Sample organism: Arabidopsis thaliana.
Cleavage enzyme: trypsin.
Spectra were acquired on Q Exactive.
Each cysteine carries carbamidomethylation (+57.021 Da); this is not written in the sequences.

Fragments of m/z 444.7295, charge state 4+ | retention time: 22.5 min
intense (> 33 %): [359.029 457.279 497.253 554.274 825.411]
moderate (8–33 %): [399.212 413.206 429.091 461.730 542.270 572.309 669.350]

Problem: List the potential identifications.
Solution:
* KFEHPWPANPDPNVK [99%]

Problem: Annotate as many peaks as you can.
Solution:
  413.206 b6++
  457.279 y4
  461.730 b7++
  497.253 b8++
  542.270 b4
  554.274 b9++
  572.309 y5
  669.350 y6
  825.411 b6

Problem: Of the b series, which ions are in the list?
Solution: b4, b6, b7, b8 and b9.

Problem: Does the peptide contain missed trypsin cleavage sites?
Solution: Cleavage was missed after K1, for a total of 1.

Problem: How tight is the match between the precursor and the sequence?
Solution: Since the calculated m/z is 444.7271, the error works out to +5.5 ppm.